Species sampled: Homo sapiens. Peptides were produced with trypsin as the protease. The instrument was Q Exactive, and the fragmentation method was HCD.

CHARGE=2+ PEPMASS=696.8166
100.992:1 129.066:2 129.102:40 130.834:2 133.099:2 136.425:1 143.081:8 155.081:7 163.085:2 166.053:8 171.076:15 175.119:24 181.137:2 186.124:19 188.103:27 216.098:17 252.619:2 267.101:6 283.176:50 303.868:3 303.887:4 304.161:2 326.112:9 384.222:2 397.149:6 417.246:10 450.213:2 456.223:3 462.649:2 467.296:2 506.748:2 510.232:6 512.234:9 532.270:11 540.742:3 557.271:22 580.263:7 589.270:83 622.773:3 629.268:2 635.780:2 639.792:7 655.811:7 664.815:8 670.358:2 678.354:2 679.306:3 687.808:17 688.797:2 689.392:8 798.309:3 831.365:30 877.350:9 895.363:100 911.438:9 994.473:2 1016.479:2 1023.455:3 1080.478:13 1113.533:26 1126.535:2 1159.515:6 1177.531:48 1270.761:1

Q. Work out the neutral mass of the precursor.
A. 1391.619 Da, found by subtracting 1.00728 from the m/z and multiplying the difference by 2.

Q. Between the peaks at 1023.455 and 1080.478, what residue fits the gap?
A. The gap is 57.023, which matches glycine (G), residue mass 57.021.

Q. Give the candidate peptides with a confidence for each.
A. NTPGKPMREDTM(+15.99) - 99%

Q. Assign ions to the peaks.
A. 895.363 [y_7]; 589.270 [y_10^2]; 283.176 [internal PGK]; 1177.531 [y_10]; 831.365 [y_7-CH4SO]; 188.103 [a_2]; 1113.533 [y_10-CH4SO]; 557.271 [y_10-CH4SO^2]; 186.124 [internal GK]; 687.808 [precursor-H2O^2]; 216.098 [b_2]; 1080.478 [y_9]; 877.350 [y_7-H2O]; 512.234 [y_8^2]; 664.815 [precursor-CH4SO^2]; 166.053 [y_1]; 580.263 [y_10-H2O^2]; 639.792 [y_11^2]; 155.081 [internal PG]; 1159.515 [y_10-H2O]; 267.101 [y_2]; 540.742 [y_9^2]; 798.309 [y_6]; 1023.455 [y_8]; 1016.479 [y_9-CH4SO]; 629.268 [internal PMRED]; 994.473 [b_9-NH3]; 384.222 [internal TPGK]; 1126.535 [b_10]

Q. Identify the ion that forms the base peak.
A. m/z 895.363 represents y_7, namely the last 7 residues (PMREDTM), charge 1+.

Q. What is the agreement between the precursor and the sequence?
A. Calculated m/z 696.8159 implies an error of +0.9 ppm.

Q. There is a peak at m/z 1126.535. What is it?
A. m/z 1126.535 represents b_10, namely the first 10 residues (NTPGKPMRED), charge 1+.